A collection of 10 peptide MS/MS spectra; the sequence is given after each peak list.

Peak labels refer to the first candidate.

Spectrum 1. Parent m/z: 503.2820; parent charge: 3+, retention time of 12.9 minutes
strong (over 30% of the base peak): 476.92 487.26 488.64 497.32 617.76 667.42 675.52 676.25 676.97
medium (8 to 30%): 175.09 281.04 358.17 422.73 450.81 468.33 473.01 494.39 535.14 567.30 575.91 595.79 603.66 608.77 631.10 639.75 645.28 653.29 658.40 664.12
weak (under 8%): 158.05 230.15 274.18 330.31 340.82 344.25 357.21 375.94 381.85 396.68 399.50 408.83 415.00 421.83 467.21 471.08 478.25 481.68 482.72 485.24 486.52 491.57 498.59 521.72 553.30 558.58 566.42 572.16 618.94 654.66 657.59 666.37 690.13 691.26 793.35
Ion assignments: 175.09 = y1 +R, 274.18 = y2 +V, 535.14 = y4 +C[Carbamidomethyl]T, 664.12 = y5 +E, 793.35 = y6 +E, 575.91 = y7++ +K[TMT6plex], 422.73 = b3++ +[TMT6plex]-QK[TMT6plex]E, 487.26 = b4++ +E, 617.76 = b6++ +C[Carbamidomethyl]T, 667.42 = b7++ +V, 158.05 = y1-NH3, 608.77 = b6-H2O++, 658.40 = b7-H2O++, 497.32 = parent-H2O+++
Peptide candidates:
#1 [TMT6plex]-QK[TMT6plex]EEC[Carbamidomethyl]TVR 0.99
Bonds covered: 6 of 7; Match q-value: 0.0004; Protein: Phosphatidylinositol 3,4,5-trisphosphate-dependent Rac exchanger 1 protein (Prex1, Q69ZK0); Protein's organism: Mus musculus; Measured neutral mass: 1506.824 Da

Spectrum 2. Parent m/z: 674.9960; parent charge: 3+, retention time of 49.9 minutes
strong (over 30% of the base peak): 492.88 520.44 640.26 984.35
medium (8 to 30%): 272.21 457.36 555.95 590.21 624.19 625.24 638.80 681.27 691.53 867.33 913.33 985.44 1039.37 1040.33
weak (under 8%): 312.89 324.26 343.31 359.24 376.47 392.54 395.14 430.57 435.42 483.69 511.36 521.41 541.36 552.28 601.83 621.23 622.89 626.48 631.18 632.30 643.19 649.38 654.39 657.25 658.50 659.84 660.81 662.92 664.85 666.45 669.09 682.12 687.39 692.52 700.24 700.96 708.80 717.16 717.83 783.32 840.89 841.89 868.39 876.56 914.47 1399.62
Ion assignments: 272.21 = y2 +PR, 624.19 = y6, 681.27 = y7 +G, 1039.37 = y10 +PC[Carbamidomethyl]T, 520.44 = y10++, 555.95 = y11++ +A, 717.16 = y14++ +PPE, 590.21 = b4, 687.39 = b5 +P, 913.33 = b7 +PE, 457.36 = b7++, 984.35 = b8 +A, 492.88 = b8++, 541.36 = b9++ +P, 621.23 = b10++ +C[Carbamidomethyl], 1399.62 = b12 +TG, 700.24 = b12++, 840.89 = b15++ +PPS, 691.53 = b12-H2O++, 867.33 = b16-H2O++, 625.24 = y6 isotope, 682.12 = y7 isotope, 914.47 = b7 isotope, 985.44 = b8 isotope, 1040.33 = y10 isotope
Peptide candidates:
#1 [TMT6plex]-ASSDPPEAPC[Carbamidomethyl]TGPPSAPR 0.99
Bonds covered: 10 of 17; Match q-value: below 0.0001; Measured neutral mass: 2021.966 Da

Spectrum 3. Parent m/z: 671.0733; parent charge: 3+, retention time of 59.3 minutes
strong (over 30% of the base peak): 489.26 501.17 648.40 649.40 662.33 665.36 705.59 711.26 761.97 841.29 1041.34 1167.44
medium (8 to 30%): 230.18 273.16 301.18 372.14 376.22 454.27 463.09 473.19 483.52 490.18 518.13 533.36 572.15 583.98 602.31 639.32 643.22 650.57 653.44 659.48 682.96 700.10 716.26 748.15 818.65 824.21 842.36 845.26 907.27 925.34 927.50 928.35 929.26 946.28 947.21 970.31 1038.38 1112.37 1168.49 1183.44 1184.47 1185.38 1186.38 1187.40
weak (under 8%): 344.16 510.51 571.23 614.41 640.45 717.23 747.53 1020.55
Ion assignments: 376.22 = y1 +K[TMT6plex], 489.26 = y2 +I, 602.31 = y3 +L, 716.26 = y4 +N, 845.26 = y5 +E, 533.36 = b7++, 583.98 = b8++ +T, 648.40 = b9++ +E, 705.59 = b10++ +N, 761.97 = b11++ +L, 818.65 = b12++ +I, 639.32 = b9-H2O++, 665.36 = parent-H2O+++, 490.18 = y2 isotope, 717.23 = y4 isotope
Peptide candidates:
#1 [TMT6plex]-RPNLQQVTENLIK[TMT6plex] 0.99
Bonds covered: 6 of 12; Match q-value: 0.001; Protein: BMP/retinoic acid-inducible neural-specific protein 2 (Brinp2, Q6DFY8); Protein's organism: Mus musculus; Measured neutral mass: 2010.198 Da

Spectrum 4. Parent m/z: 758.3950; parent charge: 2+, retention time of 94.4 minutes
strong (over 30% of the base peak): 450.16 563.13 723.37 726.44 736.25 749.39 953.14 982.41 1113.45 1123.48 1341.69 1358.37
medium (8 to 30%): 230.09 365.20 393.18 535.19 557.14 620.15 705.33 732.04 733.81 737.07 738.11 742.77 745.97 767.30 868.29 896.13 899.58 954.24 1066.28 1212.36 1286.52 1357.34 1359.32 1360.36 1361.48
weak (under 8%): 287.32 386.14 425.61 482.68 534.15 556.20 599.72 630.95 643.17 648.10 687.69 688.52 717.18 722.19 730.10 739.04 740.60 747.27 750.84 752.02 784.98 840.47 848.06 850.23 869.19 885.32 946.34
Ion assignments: 534.15 = y4, 648.10 = y5 +N, 896.13 = y7 +FT, 953.14 = y8 +G, 1066.28 = y9 +I, 1123.48 = y10 +G, 393.18 = b1 +[TMT6plex]-Y, 450.16 = b2 +G, 563.13 = b3 +I, 620.15 = b4 +G, 767.30 = b5 +F, 868.29 = b6 +T, 982.41 = b7 +N, 1113.45 = b8 +M, 1212.36 = b9 +V, 1341.69 = b10 +E, 386.14 = y3-NH3, 850.23 = b6-H2O, 365.20 = a1, 535.19 = a3, 840.47 = a6, 869.19 = b6 isotope, 954.24 = y8 isotope
Peptide candidates:
#1 [TMT6plex]-YGIGFTNMVER 0.99
Bonds covered: 10 of 10; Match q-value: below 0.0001; Protein: G/T mismatch-specific thymine DNA glycosylase (Tdg, P56581); Protein's organism: Mus musculus; Measured neutral mass: 1514.775 Da

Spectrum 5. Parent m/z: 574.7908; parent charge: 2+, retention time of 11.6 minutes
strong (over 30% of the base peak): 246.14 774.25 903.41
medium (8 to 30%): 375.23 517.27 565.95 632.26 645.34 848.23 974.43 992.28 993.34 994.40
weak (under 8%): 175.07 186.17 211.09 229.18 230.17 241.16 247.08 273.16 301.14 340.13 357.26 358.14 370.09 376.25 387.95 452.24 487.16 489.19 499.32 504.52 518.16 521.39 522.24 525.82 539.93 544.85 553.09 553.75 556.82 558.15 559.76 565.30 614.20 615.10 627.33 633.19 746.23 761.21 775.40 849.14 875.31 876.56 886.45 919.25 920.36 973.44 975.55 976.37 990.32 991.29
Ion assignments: 175.07 = y1 +R, 246.14 = y2 +A, 375.23 = y3 +E, 632.26 = y5 +QE, 761.21 = y6 +E, 848.23 = y7 +S, 301.14 = b1 +[TMT6plex]-A, 517.27 = b3 +SE, 645.34 = b4 +Q, 774.25 = b5 +E, 903.41 = b6 +E, 974.43 = b7 +A, 229.18 = y2-NH3, 614.20 = y5-H2O, 273.16 = a1, 875.31 = a6, 565.95 = parent-H2O++, 376.25 = y3 isotope, 518.16 = b3 isotope, 615.10 = y5-H2O isotope, 633.19 = y5 isotope, 775.40 = b5 isotope, 849.14 = y7 isotope, 975.55 = b7 isotope
Peptide candidates:
#1 [TMT6plex]-ASEQEEAR 0.99
Bonds covered: 7 of 7; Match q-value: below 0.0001; Protein: Protein PRRC2B (Prrc2b, Q7TPM1); Protein's organism: Mus musculus; Measured neutral mass: 1147.567 Da

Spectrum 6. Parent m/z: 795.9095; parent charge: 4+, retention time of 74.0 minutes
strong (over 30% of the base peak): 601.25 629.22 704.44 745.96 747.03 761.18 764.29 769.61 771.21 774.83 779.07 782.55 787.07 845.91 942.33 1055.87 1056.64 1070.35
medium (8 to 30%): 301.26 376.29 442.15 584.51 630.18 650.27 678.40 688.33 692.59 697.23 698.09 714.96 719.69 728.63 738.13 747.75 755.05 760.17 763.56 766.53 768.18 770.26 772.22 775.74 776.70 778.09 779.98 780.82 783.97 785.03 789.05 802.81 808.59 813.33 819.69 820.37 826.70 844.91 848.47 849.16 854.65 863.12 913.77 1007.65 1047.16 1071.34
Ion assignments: 376.29 = y1 +K[TMT6plex], 601.25 = y3 +PQ, 688.33 = y4 +S, 697.23 = y11++, 745.96 = y12++ +P, 863.12 = y14++ +FS, 1007.65 = y17++ +MGT, 1055.87 = y18++ +P, 629.22 = b4, 813.33 = b6 +PS, 942.33 = b7 +E, 1070.35 = b8 +Q, 845.91 = b14++, 301.26 = y3++ or b1, 630.18 = b4 isotope, 1071.34 = b8 isotope
Peptide candidates:
#1 [TMT6plex]-AQSLPSEQPMGTFSPLTTSDTSSPQK[TMT6plex] 0.99
Bonds covered: 11 of 25; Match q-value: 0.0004; Protein: Serine/threonine-protein kinase PAK 6 (Pak6, Q3ULB5); Protein's organism: Mus musculus; Measured neutral mass: 3179.609 Da

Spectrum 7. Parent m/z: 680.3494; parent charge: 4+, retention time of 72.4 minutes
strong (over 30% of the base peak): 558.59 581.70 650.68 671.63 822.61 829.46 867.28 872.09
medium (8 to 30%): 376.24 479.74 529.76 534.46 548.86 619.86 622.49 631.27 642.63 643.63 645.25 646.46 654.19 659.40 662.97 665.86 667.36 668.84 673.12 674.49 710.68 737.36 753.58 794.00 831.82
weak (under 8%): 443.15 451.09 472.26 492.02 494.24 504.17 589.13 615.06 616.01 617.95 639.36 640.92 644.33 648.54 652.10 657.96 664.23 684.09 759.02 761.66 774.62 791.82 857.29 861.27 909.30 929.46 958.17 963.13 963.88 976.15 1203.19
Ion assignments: 472.26 = b2 +[TMT6plex]-LE, 558.59 = b7++, 622.49 = b8++ +Q, 737.36 = b10++ +DD, 794.00 = b11++ +L, 822.61 = b12++ +G, 872.09 = b13++ +V, 443.15 = y4-H2O
Peptide candidates:
#1 [TMT6plex]-LEGGK[TMT6plex]GDQDDLGVNC[Carbamidomethyl]LQNNLT 0.99
Bonds covered: 7 of 20; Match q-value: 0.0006; Protein: Chondroitin sulfate proteoglycan 5 (Cspg5, Q71M36); Protein's organism: Mus musculus; Measured neutral mass: 2717.368 Da

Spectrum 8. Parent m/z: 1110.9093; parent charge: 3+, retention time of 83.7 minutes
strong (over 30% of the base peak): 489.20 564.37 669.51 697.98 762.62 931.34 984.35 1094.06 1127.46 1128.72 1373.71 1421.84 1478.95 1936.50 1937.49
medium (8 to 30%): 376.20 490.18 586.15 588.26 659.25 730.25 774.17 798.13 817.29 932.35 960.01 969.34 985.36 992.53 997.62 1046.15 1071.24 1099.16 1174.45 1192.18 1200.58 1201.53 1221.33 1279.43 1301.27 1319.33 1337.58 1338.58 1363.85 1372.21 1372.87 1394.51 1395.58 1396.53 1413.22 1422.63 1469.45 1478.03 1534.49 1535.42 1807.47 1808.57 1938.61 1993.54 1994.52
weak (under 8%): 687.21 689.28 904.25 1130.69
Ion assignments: 376.20 = y1 +K[TMT6plex], 489.20 = y2 +L, 588.26 = y3 +V, 659.25 = y4 +A, 730.25 = y5 +A, 817.29 = y6 +S, 931.34 = y7 +N, 1127.46 = y9 +PV, 564.37 = y9++, 1337.58 = y11 +PL, 669.51 = y11++, 1394.51 = y12 +G, 697.98 = y12++, 798.13 = y14++ +AE, 1130.69 = y20++, 1174.45 = y21++ +S, 1279.43 = y23++ +PI, 687.21 = b4, 774.17 = b5 +S, 984.35 = b7 +PI, 1071.24 = b8 +S, 1534.49 = b12, 1807.47 = b15 +SDA, 904.25 = b15++, 1936.50 = b16 +E, 969.34 = b16++, 1993.54 = b17 +G, 1046.15 = b18++ +P, 1200.58 = b21++ +LPV, 1372.21 = b25++, 1421.84 = b26++ +V, 1478.03 = b27++ +L, 997.62 = b17++ or y18-H2O++, 1301.27 = b23++ or b10-NH3, 490.18 = y2 isotope, 932.35 = y7 isotope, 985.36 = b7 isotope, 1338.58 = y11 isotope, 1395.58 = y12 isotope, 1535.42 = b12 isotope, 1808.57 = b15 isotope, 1937.49 = b16 isotope, 1994.52 = b17 isotope
Peptide candidates:
#1 [TMT6plex]-TLENSPISSC[Carbamidomethyl]DTSDAEGPLPVNSAAVLK[TMT6plex] 0.99
Bonds covered: 18 of 27; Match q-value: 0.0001; Protein: Actin filament-associated protein 1 (Afap1, Q80YS6); Protein's organism: Mus musculus; Measured neutral mass: 3329.706 Da

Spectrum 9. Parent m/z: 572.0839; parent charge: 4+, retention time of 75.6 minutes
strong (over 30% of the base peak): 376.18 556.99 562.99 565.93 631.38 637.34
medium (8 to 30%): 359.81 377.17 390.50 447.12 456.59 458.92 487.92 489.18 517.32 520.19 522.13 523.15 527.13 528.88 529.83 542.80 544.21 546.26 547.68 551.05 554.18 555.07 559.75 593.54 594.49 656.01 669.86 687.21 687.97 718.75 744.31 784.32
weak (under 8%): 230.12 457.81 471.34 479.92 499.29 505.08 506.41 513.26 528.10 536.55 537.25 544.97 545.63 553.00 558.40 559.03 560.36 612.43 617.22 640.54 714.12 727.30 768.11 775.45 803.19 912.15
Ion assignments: 376.18 = y1 +K[TMT6plex], 489.18 = y2 +I, 617.22 = y3 +Q, 359.81 = y4++ +T, 687.21 = y11++, 744.31 = y12++ +N, 727.30 = b5, 562.99 = b9++, 612.43 = b10++ +V, 656.01 = b11++ +S, 784.32 = b14++ +SGI, 471.34 = y2-H2O, 775.45 = b14-H2O++, 377.17 = y1 isotope
Peptide candidates:
#1 [TMT6plex]-VSLPTANPDVSSGITQIK[TMT6plex] 0.99
Bonds covered: 10 of 17; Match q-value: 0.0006; Protein: Metabotropic glycine receptor (Gpr158, Q8C419); Protein's organism: Mus musculus; Measured neutral mass: 2284.306 Da

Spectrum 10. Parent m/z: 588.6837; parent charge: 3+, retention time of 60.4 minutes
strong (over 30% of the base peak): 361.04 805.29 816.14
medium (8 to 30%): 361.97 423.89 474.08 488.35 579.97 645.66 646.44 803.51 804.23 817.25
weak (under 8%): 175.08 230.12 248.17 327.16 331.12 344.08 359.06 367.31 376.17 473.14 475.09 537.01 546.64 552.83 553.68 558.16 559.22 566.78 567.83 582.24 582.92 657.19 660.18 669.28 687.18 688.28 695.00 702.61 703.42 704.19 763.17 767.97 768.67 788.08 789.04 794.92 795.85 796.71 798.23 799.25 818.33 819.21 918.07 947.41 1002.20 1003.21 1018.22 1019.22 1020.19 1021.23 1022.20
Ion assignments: 376.17 = y1 +K[TMT6plex], 423.89 = y3++ +LK[TMT6plex], 488.35 = y4++ +E, 552.83 = y5++ +E, 645.66 = y7++ +SV, 359.06 = b1 +[TMT6plex]-E, 474.08 = b2 +D, 660.18 = b4 +SV, 475.09 = b2 isotope
Peptide candidates:
#1 [TMT6plex]-EDSVEELK[TMT6plex]K[TMT6plex] 0.90
Bonds covered: 6 of 8; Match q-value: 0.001; Protein: RNA polymerase II-associated protein 3 (Rpap3, Q9D706); Protein's organism: Mus musculus; Measured neutral mass: 1763.029 Da

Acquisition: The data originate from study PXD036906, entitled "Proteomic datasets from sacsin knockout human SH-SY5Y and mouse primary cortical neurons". Organism: Mus musculus. Digestion enzyme: trypsin. MS/MS fragmentation: CID. Fragment tolerance: 0.5 m/z.